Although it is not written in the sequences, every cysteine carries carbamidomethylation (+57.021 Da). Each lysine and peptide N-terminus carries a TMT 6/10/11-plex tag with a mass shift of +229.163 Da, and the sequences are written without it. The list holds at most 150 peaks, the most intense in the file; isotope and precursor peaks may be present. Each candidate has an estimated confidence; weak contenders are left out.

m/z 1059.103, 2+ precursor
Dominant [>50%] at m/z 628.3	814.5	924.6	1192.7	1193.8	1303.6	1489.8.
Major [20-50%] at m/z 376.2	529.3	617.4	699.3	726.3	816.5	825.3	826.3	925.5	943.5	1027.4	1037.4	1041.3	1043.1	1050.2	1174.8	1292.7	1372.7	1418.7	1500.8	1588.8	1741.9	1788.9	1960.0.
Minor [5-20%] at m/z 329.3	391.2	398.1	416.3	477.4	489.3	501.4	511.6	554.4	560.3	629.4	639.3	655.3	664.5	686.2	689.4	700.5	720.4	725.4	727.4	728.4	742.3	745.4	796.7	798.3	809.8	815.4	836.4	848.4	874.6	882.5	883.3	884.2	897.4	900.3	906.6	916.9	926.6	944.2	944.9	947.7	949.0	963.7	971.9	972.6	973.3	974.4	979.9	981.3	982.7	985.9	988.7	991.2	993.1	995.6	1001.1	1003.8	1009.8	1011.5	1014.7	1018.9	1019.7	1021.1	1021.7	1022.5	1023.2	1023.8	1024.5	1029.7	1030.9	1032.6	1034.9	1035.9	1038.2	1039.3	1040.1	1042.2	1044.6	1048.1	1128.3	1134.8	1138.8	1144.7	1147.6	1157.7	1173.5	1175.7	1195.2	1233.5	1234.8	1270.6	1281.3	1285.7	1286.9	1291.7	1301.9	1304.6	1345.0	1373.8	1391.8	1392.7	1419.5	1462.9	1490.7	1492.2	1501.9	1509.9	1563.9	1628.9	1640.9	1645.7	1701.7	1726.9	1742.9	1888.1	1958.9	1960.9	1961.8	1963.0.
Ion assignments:
376.2	y1
489.3	y2
560.3	y3
617.4	y4
816.5	y6
1174.8	y9
1303.6	y10
1418.7	y11
1489.8	y12
1588.8	y13
1788.9	y15
329.3	b1
416.3	b2
529.3	b3
628.3	b4
699.3	b5
814.5	b6
943.5	b7
1372.7	b11
1500.8	b12
1628.9	b14
1741.9	b15
398.1	b2-H2O
501.4	a3
745.4	y5 or y12++
1050.2	prec-H2O++
629.4	b4 13C
700.5	b5 13C
815.4	b6 13C
1175.7	y9 13C
1304.6	y10 13C
1373.8	b11 13C
1419.5	y11 13C
1490.7	y12 13C
1501.9	b12 13C
1742.9	b15 13C
Leading candidate: VSLVADENPFAQGALK (secure, 98%)
Bond coverage: 13 of 15
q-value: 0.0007
Protein match: Gelsolin (GSN, P06396)
Neutral mass: 2116.191 Da
Termini: one end was not made by the enzyme

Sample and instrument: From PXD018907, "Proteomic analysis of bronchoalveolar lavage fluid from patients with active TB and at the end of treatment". This sample is of Homo sapiens origin. Digest: trypsin. Fragmentation: CID; instrument: Orbitrap Fusion Lumos. Expect fragment mass errors of up to 0.5 m/z.